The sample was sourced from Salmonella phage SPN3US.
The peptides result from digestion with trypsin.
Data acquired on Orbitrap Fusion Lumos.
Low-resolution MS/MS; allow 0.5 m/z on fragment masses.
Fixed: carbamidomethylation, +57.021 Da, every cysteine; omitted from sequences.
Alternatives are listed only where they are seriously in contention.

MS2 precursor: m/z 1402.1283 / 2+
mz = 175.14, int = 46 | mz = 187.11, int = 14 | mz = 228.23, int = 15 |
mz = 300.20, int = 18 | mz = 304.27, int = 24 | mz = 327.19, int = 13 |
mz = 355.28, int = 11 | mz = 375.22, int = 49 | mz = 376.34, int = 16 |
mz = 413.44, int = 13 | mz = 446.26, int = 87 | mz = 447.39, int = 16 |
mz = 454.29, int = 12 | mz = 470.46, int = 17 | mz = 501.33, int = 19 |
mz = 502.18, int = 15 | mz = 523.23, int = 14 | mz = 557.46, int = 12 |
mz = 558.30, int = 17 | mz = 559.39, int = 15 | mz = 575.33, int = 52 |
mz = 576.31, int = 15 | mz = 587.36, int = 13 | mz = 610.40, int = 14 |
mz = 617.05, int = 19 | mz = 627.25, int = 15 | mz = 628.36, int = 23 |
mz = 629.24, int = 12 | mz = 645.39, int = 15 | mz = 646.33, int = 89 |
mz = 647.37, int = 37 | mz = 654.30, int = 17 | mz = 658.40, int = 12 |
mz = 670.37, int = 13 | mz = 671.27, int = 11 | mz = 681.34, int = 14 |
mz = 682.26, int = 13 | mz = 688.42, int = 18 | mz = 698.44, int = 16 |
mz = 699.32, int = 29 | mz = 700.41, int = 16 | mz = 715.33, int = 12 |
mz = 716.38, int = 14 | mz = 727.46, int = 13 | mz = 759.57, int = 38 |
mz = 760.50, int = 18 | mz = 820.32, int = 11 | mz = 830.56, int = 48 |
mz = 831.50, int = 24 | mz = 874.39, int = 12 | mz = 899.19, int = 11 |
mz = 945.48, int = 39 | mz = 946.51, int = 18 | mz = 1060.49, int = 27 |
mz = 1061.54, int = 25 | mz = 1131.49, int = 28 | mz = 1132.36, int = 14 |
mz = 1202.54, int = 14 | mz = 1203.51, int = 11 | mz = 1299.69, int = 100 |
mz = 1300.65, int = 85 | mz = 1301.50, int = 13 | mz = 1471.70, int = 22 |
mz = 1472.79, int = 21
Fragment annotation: 175.14 y1 | 304.27 y2 | 375.22 y3 | 446.26 y4 | 575.33 y5 | 646.33 y6 | 759.57 y7 | 830.56 y8 | 945.48 y9 | 1060.49 y10 | 1131.49 y11 | 1202.54 y12 | 1299.69 y13 | 1471.70 y15 | 187.11 b2 | 300.20 b3 | 501.33 b5 | 558.30 b6 | 645.39 b7 | 716.38 b8 | 874.39 b10 | 627.25 b7-H2O | 699.32 b8-NH3 | 688.42 a8 | 628.36 y6-H2O or b7-NH3 | 376.34 y3 isotope | 447.39 y4 isotope | 576.31 y5 isotope | 647.37 y6 isotope | 700.41 b8-NH3 isotope | 760.50 y7 isotope | 831.50 y8 isotope | 946.51 y9 isotope | 1132.36 y11 isotope | 1203.51 y12 isotope | 1300.65 y13 isotope | 1472.79 y15 isotope
Proposed sequence: DALNSGSAGTDDEVATPAADDAIAEAAER (near certain)
Modified residues: none
Monoisotopic mass: 2802.2428 Da
Precursor mass error: -0.3 ppm
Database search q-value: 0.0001
Precursor neutral mass: 2802.242 Da
Residues the ladder does not order: D1-A2, N4-S5, G9-T10, D11-V14, A15-T16